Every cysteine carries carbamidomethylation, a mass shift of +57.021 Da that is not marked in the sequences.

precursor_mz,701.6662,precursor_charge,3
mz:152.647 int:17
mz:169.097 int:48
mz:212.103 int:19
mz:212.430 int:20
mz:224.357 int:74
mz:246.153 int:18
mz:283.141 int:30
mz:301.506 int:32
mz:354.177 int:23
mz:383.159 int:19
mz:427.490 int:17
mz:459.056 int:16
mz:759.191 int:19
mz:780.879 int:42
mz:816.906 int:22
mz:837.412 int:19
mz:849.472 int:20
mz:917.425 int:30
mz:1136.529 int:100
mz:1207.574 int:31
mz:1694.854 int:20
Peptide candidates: {"APTSDAPNAAAPSDKGTTSTDK": "60%"}
Measured neutral mass: 2101.977 Da
Fragment matches: 169.097 (b2), 283.141 (int. APN), 354.177 (int. APNA), 780.879 (y16^2), 917.425 (y19^2), 1136.529 (y11), 1207.574 (y12)

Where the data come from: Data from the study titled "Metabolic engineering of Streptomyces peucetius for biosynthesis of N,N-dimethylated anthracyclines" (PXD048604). Species of origin: Streptomyces peucetius subsp. caesius. The industrial Streptomyces peucetius strain G001 was engineered with aclarubicin and rhodomycin pathway genes and a dnrS deletion to produce N,N-dimethylated anthracyclines. Label-free quantitative proteomics of the engineered strain MAG304, grown in E1 medium and harvested after 2, 3 or 4 days, was used to check whether the P450 DoxA is abundant enough. Protein cleavage by trypsin. The instrument in this experiment was Q Exactive HF; ions were fragmented by HCD.